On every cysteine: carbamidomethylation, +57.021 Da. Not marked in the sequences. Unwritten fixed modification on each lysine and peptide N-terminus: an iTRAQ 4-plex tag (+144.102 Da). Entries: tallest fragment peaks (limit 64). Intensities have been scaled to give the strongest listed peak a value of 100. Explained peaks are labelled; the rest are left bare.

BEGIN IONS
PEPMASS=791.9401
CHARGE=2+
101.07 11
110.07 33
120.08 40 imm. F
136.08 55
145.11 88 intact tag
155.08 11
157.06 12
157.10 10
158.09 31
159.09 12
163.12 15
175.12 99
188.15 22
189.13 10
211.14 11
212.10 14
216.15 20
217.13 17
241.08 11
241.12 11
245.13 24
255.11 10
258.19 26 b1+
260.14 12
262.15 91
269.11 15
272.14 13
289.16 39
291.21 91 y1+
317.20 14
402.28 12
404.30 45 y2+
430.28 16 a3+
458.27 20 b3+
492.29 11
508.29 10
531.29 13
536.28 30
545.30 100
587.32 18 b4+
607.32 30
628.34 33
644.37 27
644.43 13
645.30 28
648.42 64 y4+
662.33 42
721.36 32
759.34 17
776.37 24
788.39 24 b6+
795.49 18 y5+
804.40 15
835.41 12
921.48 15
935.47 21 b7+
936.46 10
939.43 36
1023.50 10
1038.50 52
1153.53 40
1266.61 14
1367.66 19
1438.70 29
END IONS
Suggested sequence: IAEESNFPFIK
Confidence: 99%
Modified residues: only the fixed ones; Monoisotopic mass: 1581.8646 Da; Matched intensity: 27%; Cleavages seen: 7 of 10; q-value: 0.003; Protein: Vesicle-fusing ATPase (Nsf, P46460); Order not shown by the fragments: A2-E3, S5-N6, P8-F9

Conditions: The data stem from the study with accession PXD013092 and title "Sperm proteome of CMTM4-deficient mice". The sample comes from Mus musculus. Conditions of this sample: material: sperm; itraq mix: Cmtm4 knockout and wild type. Cleaved with trypsin. For these measurements the instrument was Q Exactive.